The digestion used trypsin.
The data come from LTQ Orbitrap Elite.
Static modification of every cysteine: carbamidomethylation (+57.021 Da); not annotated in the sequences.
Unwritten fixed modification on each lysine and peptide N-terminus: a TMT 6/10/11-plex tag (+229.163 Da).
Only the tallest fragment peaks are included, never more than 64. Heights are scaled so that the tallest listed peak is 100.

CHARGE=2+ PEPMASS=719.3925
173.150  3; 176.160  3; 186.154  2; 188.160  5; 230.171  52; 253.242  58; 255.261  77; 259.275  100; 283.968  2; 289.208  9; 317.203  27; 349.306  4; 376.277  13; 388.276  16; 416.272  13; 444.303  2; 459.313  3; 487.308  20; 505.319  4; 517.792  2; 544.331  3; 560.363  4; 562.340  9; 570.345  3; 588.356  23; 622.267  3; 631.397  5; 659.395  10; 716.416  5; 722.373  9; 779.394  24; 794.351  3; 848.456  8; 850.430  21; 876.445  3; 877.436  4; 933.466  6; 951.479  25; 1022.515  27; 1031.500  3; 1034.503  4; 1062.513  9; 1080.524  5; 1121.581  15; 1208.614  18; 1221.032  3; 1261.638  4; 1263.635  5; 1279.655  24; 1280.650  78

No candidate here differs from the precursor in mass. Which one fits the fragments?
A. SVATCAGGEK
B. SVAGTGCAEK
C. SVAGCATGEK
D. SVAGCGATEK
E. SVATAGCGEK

SVATAGCGEK (E).

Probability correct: 99%
Fragment matches: 230.171 tag ion; 289.208 a(1); 317.203 b(1); 376.277 y(1); 388.276 a(2); 416.272 b(2); 459.313 a(3); 487.308 b(3); 505.319 y(2); 544.331 y(3)-18; 560.363 a(4); 562.340 y(3); 570.345 b(4)-18; 588.356 b(4); 631.397 a(5); 659.395 b(5); 716.416 b(6); 722.373 y(4); 779.394 y(5); 848.456 a(7); 850.430 y(6); 876.445 b(7); 933.466 b(8); 951.479 y(7); 1022.515 y(8); 1062.513 b(9); 1121.581 y(9)